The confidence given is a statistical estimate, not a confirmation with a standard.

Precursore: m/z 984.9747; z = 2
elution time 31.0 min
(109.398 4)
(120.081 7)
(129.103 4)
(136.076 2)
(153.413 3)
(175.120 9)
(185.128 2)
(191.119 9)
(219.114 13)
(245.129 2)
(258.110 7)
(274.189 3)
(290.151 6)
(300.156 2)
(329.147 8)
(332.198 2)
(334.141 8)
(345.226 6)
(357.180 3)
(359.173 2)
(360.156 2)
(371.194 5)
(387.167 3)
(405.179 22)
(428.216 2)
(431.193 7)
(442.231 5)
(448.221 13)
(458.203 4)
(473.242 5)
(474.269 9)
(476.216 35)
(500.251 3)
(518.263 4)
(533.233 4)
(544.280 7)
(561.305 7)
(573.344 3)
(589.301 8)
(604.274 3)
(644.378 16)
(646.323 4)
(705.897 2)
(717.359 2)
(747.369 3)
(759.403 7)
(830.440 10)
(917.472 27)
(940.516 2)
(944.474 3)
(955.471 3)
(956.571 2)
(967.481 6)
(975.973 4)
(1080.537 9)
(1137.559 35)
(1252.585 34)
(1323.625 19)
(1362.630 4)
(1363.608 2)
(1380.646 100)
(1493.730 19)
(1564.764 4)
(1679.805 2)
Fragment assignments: 175.120 [y1]; 274.189 [y2]; 345.226 [y3]; 474.269 [y4]; 573.344 [y5]; 644.378 [y6]; 759.403 [y7]; 830.440 [y8]; 917.472 [y9]; 1080.537 [y10]; 1137.559 [y11]; 1252.585 [y12]; 1323.625 [y13]; 1380.646 [y14]; 1493.730 [y15]; 747.369 [y15^2+]; 1564.764 [y16]; 1679.805 [y17]; 219.114 [b2]; 290.151 [b3]; 405.179 [b4]; 476.216 [b5]; 589.301 [b6]; 646.323 [b7]; 717.359 [b8]; 1362.630 [y14-18]; 1363.608 [y14-17]; 387.167 [b4-18]; 458.203 [b5-18]; 191.119 [a2]; 448.221 [a5]; 561.305 [a6]; 975.973 [precursor-18^2+]; 185.128 [int. AI]; 258.110 [int. ADA]; 300.156 [int. DAI]; 334.141 [int. FAD]; 357.180 [int. DAIG]; 371.194 [int. ADAI]; 120.081 [imm. F]; 136.076 [imm. Y]
Ranking:
- AFADAIGADGYSADAVEAVR: very high
Formula: C85H129N23O31 | Calculated mass: 1967.9225 Da | Precursor mass error: +6.3 ppm | Backbone bonds with an ion: 18 of 19 | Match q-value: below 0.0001 | Protein: Methionine synthase (DVU_1585, Q72BP9) | Protein positions: 777-796 | Species: Nitratidesulfovibrio vulgaris | Residues the ladder does not order: A1-F2

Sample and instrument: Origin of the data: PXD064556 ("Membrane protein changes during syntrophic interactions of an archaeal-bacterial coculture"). The study covers Nitratidesulfovibrio vulgaris str. Hildenborough and Methanococcus maripaludis S2. Sample details: material: whole cells; medium: CCMA medium, anaerobic, 37 °C; time: stationary phase. The protease here was trypsin. Setup: Orbitrap Exploris 480, HCD.